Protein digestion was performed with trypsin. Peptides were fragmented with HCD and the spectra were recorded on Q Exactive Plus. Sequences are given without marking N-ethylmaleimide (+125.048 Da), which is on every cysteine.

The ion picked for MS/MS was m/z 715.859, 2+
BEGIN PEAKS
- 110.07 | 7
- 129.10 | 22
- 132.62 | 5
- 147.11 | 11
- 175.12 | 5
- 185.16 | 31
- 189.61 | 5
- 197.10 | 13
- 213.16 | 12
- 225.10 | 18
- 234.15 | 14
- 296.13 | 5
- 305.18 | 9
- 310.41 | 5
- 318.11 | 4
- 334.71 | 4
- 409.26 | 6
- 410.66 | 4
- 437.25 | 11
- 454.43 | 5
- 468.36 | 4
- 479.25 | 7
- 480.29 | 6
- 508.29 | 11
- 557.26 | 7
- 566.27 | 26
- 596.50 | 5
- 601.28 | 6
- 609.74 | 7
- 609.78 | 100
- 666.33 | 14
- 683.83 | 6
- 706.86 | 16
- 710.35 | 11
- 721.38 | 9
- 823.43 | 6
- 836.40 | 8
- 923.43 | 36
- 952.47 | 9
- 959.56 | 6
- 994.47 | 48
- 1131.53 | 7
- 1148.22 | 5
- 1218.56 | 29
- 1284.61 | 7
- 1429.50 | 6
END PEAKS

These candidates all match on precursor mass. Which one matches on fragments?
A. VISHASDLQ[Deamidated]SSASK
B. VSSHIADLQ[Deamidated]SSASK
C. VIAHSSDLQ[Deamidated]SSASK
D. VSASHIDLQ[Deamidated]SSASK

Answer: A
Matching b and y ions: 20 for A, 11 for B, 16 for C and 11 for D.

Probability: 99%
Matched peaks: 147.11 y(1) | 234.15 y(2) | 305.18 y(3) | 479.25 y(5) | 721.38 y(7) | 836.40 y(8) | 923.43 y(9) | 994.47 y(10) | 1131.53 y(11) | 566.27 y(11)²⁺ | 1218.56 y(12) | 609.78 y(12)²⁺ | 666.33 y(13)²⁺ | 213.16 b(2) | 437.25 b(4) | 508.29 b(5) | 710.35 b(7) | 823.43 b(8) | 952.47 b(9) | 1284.61 b(13) | 129.10 y(1)-H2O | 557.26 y(11)-H2O²⁺ | 185.16 a(2) | 409.26 a(4) | 480.29 a(5) | 706.86 parent-H2O²⁺ | 197.10 internal-SH-CO | 225.10 internal-SH | 296.13 internal-SHA | 110.07 imm. H